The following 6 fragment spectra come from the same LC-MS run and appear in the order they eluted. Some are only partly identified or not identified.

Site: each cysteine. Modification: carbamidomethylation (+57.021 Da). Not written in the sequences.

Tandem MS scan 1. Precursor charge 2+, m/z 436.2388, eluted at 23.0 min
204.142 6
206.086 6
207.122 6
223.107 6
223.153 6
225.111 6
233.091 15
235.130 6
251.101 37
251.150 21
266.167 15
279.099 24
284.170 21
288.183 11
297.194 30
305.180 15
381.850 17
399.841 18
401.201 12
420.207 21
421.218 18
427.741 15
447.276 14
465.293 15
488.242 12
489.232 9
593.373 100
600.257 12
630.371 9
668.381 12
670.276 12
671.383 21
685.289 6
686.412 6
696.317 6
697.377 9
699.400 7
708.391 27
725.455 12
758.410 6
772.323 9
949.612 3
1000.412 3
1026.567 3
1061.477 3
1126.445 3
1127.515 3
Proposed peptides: unknown
Observed mass: 870.463 Da

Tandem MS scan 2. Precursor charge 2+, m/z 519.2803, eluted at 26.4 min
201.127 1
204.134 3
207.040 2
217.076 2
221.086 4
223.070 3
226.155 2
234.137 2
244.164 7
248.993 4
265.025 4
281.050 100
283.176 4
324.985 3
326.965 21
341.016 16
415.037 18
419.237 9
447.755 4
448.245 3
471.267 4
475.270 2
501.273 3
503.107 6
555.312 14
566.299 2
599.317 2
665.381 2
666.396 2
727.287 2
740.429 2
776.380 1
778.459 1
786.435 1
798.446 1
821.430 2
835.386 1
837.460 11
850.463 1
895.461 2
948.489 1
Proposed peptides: {"AEPGKPWPR": "low, 40%", "something else": "low, 60%"}
Observed mass: 1036.546 Da
Annotation:
201.127 1 none
204.134 3 none
207.040 2 none
217.076 2 none
221.086 4 none
223.070 3 none
226.155 2 none
234.137 2 none
244.164 7 none
248.993 4 none
265.025 4 none
281.050 100 none
283.176 4 none
324.985 3 none
326.965 21 none
341.016 16 none
415.037 18 none
419.237 9 y7(2+)
447.755 4 none
448.245 3 none
471.267 4 none
475.270 2 none
501.273 3 none
503.107 6 none
555.312 14 y4
566.299 2 none
599.317 2 none
665.381 2 none
666.396 2 none
727.287 2 none
740.429 2 y6
776.380 1 none
778.459 1 none
786.435 1 none
798.446 1 none
821.430 2 none
835.386 1 none
837.460 11 y7
850.463 1 none
895.461 2 none
948.489 1 y8-H2O

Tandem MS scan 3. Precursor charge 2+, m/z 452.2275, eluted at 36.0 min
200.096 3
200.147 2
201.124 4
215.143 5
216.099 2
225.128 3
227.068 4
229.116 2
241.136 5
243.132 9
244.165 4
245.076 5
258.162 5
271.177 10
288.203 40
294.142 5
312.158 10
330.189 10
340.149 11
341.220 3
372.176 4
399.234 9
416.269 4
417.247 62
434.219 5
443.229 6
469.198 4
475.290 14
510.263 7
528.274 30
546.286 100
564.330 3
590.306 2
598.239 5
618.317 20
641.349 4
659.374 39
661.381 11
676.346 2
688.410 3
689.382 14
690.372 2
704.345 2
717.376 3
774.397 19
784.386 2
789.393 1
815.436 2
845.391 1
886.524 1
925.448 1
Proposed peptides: {"EDLEELR": "fairly high, 90%"}
Mods: none
Monoisotopic mass: 902.4345 Da
Observed mass: 902.440 Da
Annotation:
200.096 3 none
200.147 2 none
201.124 4 internal DL-CO
215.143 5 none
216.099 2 none
225.128 3 none
227.068 4 b2-H2O
229.116 2 internal DL
241.136 5 none
243.132 9 internal LE
244.165 4 none
245.076 5 b2
258.162 5 none
271.177 10 y2-NH3
288.203 40 y2
294.142 5 none
312.158 10 none
330.189 10 y5(2+)
340.149 11 b3-H2O
341.220 3 none
372.176 4 internal LEE
399.234 9 y3-H2O
416.269 4 none
417.247 62 y3
434.219 5 none
443.229 6 none
469.198 4 none
475.290 14 none
510.263 7 none
528.274 30 y4-H2O
546.286 100 y4
564.330 3 none
590.306 2 none
598.239 5 b5-H2O
618.317 20 none
641.349 4 none
659.374 39 y5
661.381 11 none
676.346 2 none
688.410 3 none
689.382 14 none
690.372 2 none
704.345 2 none
717.376 3 none
774.397 19 y6
784.386 2 none
789.393 1 none
815.436 2 none
845.391 1 none
886.524 1 none
925.448 1 none

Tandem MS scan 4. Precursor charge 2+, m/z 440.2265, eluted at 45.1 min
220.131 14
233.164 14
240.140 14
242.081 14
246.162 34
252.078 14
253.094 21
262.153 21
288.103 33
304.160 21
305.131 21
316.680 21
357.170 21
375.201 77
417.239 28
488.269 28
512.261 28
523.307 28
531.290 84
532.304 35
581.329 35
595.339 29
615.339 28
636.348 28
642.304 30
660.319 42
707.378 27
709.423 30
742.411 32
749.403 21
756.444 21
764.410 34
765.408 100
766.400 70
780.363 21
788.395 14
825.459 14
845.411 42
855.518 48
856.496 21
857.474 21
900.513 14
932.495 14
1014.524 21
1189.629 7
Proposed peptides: no reliable match
Observed mass: 878.438 Da

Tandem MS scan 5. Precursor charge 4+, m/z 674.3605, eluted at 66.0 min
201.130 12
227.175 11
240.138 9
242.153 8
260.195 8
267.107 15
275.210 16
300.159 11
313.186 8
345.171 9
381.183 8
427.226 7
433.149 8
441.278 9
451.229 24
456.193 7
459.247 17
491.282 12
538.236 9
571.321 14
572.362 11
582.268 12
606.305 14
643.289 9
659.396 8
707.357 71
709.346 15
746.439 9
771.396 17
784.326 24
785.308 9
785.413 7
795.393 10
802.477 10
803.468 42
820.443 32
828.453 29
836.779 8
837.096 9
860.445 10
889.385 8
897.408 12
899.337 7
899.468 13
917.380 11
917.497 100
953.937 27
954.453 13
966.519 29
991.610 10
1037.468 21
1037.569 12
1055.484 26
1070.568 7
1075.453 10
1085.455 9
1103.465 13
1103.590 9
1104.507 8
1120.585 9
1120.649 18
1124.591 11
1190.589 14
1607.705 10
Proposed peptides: not identified
Observed mass: 2693.413 Da

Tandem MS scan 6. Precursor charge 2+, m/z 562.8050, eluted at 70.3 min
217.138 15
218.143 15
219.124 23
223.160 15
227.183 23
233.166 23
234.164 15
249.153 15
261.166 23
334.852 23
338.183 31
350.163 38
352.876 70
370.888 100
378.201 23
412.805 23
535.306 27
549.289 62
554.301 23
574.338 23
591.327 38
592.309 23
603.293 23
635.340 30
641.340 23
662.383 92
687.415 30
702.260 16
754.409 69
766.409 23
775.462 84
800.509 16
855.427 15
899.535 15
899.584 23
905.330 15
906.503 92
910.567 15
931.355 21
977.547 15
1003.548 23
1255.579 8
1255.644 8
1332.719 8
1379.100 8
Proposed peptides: {"AFMLLSDLSK": "fairly high, 85%", "something else": "very low, 15%"}
Mods: none
Monoisotopic mass: 1123.5947 Da
Observed mass: 1123.595 Da
Annotation:
217.138 15 none
218.143 15 none
219.124 23 none
223.160 15 none
227.183 23 none
233.166 23 none
234.164 15 none
249.153 15 none
261.166 23 none
334.852 23 none
338.183 31 none
350.163 38 none
352.876 70 none
370.888 100 none
378.201 23 none
412.805 23 none
535.306 27 none
549.289 62 y5
554.301 23 prec-NH3(2+)
574.338 23 none
591.327 38 none
592.309 23 none
603.293 23 none
635.340 30 none
641.340 23 none
662.383 92 y6
687.415 30 none
702.260 16 none
754.409 69 none
766.409 23 none
775.462 84 y7
800.509 16 none
855.427 15 none
899.535 15 none
899.584 23 none
905.330 15 none
906.503 92 y8
910.567 15 none
931.355 21 none
977.547 15 none
1003.548 23 none
1255.579 8 none
1255.644 8 none
1332.719 8 none
1379.100 8 none

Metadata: The sample was prepared from Oncorhynchus mykiss. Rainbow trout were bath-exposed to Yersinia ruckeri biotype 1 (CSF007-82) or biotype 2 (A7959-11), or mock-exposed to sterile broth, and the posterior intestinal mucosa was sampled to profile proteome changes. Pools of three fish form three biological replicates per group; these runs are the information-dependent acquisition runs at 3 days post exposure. Experimental condition: material: posterior intestinal mucosa; treatment: Yersinia ruckeri biotype 2 (A7959-11) bath exposure; time: 3 days post exposure; extract: FASP tryptic digest. Protein cleavage by trypsin. Run on TripleTOF 5600.